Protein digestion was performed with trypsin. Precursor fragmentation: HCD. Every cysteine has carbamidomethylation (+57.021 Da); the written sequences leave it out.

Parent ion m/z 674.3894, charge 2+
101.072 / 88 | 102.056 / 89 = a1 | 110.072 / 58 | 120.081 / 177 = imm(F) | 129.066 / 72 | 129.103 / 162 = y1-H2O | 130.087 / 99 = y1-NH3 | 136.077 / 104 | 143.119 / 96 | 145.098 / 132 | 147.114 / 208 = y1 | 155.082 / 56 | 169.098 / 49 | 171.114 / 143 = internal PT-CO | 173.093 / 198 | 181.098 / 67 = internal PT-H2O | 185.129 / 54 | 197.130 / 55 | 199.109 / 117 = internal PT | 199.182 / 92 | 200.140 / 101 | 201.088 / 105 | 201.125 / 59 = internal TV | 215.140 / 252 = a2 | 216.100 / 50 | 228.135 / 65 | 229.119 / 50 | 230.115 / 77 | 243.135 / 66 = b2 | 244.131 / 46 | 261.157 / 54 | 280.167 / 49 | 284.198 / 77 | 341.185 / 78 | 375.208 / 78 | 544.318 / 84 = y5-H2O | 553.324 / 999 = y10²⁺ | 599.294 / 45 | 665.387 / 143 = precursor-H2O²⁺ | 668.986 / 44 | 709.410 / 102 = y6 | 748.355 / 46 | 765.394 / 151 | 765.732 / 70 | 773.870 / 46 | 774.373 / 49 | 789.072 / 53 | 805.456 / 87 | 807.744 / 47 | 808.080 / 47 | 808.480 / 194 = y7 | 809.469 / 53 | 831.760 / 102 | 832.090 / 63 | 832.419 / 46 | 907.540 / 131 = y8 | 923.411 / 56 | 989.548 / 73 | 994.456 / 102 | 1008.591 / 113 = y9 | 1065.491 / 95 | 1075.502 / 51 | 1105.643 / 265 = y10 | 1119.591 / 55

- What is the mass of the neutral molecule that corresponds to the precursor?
  1346.764 Da, calculated as (m/z − 1.00728) × 2.

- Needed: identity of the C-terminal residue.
  Lysine (K)

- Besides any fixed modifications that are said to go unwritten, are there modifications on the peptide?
  None to report.

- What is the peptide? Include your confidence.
  ELPTVVFRASTK
P(correct): 0.99

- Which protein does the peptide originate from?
  Guanine nucleotide-binding protein-like 3 (GNL3, Q9BVP2), residues 198 to 209.